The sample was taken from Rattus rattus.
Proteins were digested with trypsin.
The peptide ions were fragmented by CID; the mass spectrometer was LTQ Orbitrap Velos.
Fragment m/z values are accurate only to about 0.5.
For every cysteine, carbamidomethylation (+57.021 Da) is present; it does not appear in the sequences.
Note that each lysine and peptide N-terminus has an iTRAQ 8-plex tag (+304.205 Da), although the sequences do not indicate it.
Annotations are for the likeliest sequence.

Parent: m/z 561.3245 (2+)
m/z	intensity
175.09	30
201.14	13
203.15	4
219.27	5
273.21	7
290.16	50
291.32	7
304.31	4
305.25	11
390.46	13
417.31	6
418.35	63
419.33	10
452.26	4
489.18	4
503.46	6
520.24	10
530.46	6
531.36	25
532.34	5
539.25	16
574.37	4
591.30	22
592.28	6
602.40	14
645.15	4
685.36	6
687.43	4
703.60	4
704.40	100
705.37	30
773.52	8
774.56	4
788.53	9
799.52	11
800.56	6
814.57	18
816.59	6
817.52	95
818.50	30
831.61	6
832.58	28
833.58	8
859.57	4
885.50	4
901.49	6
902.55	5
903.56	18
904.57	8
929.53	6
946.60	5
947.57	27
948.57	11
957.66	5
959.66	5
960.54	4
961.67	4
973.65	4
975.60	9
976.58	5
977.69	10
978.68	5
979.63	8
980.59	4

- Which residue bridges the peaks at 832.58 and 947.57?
  Difference 114.99, in line with aspartate (D) (residue mass 115.03).

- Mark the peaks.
  175.09 (y1 +R); 290.16 (y2 +D); 520.24 (y4 +TE); 591.30 (y5 +A); 704.40 (y6 +L); 418.35 (b1 +I); 531.36 (b2 +L); 602.40 (b3 +A); 703.60 (b4 +T); 832.58 (b5 +E); 947.57 (b6 +D); 273.21 (y2-NH3); 687.43 (y6-NH3); 814.57 (b5-H2O); 929.53 (b6-H2O); 390.46 (a1); 503.46 (a2); 532.34 (b2 isotope); 592.28 (y5 isotope); 705.37 (y6 isotope); 833.58 (b5 isotope); 948.57 (b6 isotope)

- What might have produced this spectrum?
  ILATEDR - high

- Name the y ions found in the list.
  y1, y2, y4, y5 and y6.